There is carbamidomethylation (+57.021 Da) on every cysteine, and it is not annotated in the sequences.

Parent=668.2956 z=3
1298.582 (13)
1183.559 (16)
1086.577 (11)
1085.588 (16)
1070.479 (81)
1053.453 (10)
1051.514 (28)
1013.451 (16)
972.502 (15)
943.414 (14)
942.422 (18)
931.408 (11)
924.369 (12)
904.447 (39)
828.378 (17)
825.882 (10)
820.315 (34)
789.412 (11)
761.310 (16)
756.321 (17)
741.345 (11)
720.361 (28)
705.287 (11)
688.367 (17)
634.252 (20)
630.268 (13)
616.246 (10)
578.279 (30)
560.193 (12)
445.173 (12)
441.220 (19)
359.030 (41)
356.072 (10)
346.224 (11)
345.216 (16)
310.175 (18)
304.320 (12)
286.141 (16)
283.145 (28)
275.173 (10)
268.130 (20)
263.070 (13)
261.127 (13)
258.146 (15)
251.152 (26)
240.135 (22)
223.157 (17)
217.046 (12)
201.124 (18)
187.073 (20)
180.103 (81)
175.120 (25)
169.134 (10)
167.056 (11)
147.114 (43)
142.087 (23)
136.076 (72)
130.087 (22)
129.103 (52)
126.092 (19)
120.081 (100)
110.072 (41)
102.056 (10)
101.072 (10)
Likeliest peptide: IM[Oxidation]DGSNADIGANSYHMYK
Reliability: 99%
Modified residues: oxidation on M2
Intensity explained: 43%
Residues whose order the peaks leave open: I1-M2, D3-N6
Matched peaks:
- 1070.479: y(9)
- 136.076: imm. Y
- 129.103: y(1)-H2O
- 147.114: y(1)
- 110.072: imm. H
- 820.315: b(8)
- 578.279: y(4)
- 130.087: y(1)-NH3
- 634.252: b(6)
- 441.220: y(3)
- 942.422: y(7)
- 310.175: y(2)
- 756.321: b(8)-CH4SO
- 828.378: y(6)
- 1183.559: y(10)
- 286.141: DIG internal
- 1013.451: y(8)
- 943.414: y(7) isotope
- 261.127: b(2)
- 1298.582: y(11)
- 741.345: y(5)
- 705.287: b(7)
- 1053.453: y(9)-NH3
- 616.246: b(6)-H2O

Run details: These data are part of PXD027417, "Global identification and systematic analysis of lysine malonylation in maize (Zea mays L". The biological source of the sample is Zea mays. Qualitative survey of lysine malonylation in maize young leaves. Leaf protein pooled from three plants was digested, fractionated and enriched with an anti-malonyllysine antibody, then analysed by LC-MS/MS to map malonylation sites; there is no comparison between conditions. The sample: strain: Qingnong-11; material: young leaves; time: four-leaf stage; setting: greenhouse, 25 °C; extract: anti-malonyllysine antibody enrichment of tryptic peptides. Protease for the digest: trypsin. The mass spectrometer used was Q Exactive Plus, with HCD as the fragmentation method.